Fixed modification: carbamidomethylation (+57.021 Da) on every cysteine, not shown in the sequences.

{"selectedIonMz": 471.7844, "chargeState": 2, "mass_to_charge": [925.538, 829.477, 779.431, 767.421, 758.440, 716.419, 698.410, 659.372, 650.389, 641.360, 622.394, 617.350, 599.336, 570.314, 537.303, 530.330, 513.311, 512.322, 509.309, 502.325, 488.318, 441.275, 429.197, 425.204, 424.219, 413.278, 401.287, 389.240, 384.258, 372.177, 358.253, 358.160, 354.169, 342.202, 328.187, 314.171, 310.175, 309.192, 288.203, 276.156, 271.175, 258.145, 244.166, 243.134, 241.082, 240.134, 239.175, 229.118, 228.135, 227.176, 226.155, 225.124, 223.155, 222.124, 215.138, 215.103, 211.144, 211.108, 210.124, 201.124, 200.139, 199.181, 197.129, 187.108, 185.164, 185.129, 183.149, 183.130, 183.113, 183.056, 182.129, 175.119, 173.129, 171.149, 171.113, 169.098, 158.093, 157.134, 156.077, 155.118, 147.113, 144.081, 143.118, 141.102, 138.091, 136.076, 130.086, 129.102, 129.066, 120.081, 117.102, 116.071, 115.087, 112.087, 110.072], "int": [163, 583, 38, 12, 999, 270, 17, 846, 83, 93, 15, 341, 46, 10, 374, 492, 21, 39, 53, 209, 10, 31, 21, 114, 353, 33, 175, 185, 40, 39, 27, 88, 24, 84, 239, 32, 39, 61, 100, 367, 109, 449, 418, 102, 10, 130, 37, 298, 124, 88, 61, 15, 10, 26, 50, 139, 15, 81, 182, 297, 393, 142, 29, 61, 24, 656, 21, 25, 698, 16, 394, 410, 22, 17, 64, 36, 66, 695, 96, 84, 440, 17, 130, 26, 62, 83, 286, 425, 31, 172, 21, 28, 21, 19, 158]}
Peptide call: LAVEELLR
Probability correct: 99%
Runners-up: none close
Mods: none; Mass error: -0.4 ppm; Intensity explained: 36%; Cleavages seen: 7 of 7; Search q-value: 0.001; Residues the ladder does not order: none
Fragment ions:
175.119  y1
288.203  y2
401.287  y3
530.330  y4
659.372  y5
758.440  y6
829.477  y7
185.129  b2
158.093  y1-NH3
271.175  y2-NH3
384.258  y3-NH3
512.322  y4-H2O
641.360  y5-H2O
157.134  a2
358.160  VEE internal
372.177  EEL internal
429.197  AVEE internal
112.087  imm(R-NH3)

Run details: Species in the dataset: Spodoptera frugiperda and Trichoplusia ni. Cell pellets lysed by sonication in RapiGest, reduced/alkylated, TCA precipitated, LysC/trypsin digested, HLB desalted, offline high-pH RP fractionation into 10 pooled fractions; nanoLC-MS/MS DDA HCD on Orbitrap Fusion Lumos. The sample: strain: Sf21; material: cells; extract: tryptic peptides, high pH reversed-phase prefractionated; method: MaxQuant Andromeda peak list, HCD FTMS. Peptides were produced with trypsin as the protease. Charge deconvolution was applied to those fragments whose charge was readable.